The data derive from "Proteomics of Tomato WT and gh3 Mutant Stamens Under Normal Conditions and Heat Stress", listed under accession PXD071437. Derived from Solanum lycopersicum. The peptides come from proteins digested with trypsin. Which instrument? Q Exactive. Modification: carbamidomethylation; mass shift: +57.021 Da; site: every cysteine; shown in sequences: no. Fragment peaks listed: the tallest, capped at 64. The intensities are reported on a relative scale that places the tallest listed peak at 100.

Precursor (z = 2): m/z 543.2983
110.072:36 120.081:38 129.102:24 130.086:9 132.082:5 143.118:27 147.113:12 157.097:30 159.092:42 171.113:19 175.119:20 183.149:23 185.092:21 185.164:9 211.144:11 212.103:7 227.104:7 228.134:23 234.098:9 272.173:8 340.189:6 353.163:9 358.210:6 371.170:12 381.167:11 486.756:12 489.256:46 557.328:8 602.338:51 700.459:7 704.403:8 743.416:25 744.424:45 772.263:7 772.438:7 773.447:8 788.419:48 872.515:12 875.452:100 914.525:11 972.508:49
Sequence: IPSWLAGWR (prob. 0.99)
PTMs: none | Share of listed intensity explained: 55% | Cleavages seen: 6 of 8 | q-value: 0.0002 | Source protein: Multiple inositol polyphosphate phosphatase 1 (LOC101244492, A0A3Q7GVM9) | Observed mass: 1084.582 Da | Order not fixed by the main ion series: A6-W8
Peak assignments: internal PS-CO = 157.097, immonium W = 159.092, y1 = 175.119, a2 = 183.149, internal PS = 185.092, b2 = 211.144, internal PSW-H2O = 353.163, internal PSW = 371.170, y8++ = 486.756, y4 = 489.256, y5 = 602.338, y6 = 788.419, y7 = 875.452, y8 = 972.508